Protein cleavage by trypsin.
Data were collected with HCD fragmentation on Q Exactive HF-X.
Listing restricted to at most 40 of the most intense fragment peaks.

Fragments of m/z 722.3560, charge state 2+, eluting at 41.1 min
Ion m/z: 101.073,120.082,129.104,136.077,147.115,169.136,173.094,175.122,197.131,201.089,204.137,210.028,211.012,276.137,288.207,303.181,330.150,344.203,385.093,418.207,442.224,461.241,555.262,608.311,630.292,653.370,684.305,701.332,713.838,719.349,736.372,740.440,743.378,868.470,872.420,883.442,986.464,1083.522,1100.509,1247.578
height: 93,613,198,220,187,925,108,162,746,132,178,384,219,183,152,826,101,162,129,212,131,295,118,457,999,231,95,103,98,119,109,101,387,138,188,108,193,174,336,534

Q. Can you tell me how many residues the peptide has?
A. 12 residues.

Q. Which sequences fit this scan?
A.
- PVFNNELPDDQR (confidence 99%)

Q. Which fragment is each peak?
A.
| m/z | ion |
|---|---|
| 630.292 | y5 |
| 169.136 | a2 |
| 303.181 | y2 |
| 197.131 | b2 |
| 120.082 | imm F |
| 1247.578 | y10 |
| 743.378 | y6 |
| 1100.509 | y9 |
| 418.207 | y3 |
| 986.464 | y8 |
| 872.420 | y7 |
| 175.122 | y1 |
| 344.203 | b3 |
| 555.262 | b5-NH3 |
| 701.332 | b6 |
| 713.838 | precursor-NH3 2+ |
| 684.305 | b6-NH3 |
| 101.073 | imm Q |

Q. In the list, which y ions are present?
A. y1, y2, y3, y5, y6, y7, y8, y9 and y10.

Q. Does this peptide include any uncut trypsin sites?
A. No, none.

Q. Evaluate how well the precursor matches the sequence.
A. That is an error of +12.8 ppm, since the calculated m/z is 722.3468.